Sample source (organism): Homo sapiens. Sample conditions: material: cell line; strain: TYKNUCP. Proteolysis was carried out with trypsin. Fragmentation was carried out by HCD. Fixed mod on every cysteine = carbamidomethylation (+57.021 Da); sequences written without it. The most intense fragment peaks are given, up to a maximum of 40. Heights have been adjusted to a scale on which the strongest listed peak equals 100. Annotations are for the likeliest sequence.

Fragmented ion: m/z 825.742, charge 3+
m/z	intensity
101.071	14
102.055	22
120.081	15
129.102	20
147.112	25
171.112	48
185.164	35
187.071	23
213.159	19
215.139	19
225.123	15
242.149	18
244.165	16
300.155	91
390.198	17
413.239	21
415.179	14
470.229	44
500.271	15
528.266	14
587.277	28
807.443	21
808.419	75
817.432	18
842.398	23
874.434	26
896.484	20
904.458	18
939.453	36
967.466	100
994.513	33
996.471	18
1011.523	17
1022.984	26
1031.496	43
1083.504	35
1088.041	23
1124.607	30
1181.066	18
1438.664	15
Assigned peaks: y1 +K 147.112 | y3 +NE 390.198 | y7 904.458 | y15++ 874.434 | y17++ +GE 967.466 | y18++ +Q 1031.496 | y19++ +L 1088.041 | y21++ +GE 1181.066 | b2 +LG 171.112 | b3 +E 300.155 | b4 +L 413.239 | y1-H2O 129.102 | y8-H2O++ 500.271 | y18-NH3++ 1022.984 | GE internal 187.071 | TI internal 215.139 | LQ internal 242.149 | immonium Q 101.071 | immonium E 102.055
Sequence: LGELQGEAASREDTICLLQNEK selected as M+1
Reliability: 0.90
Molecular formula: C102H172N30O39S
Theoretical neutral mass: 2473.2119 Da
Matched intensity: 52%
Bond coverage: 9 of 21
Protein: Golgin subfamily A member 3 (GOLGA3, Q08378)
Protein positions: 754-775
Observed mass: 2474.204 Da (M+1 peak)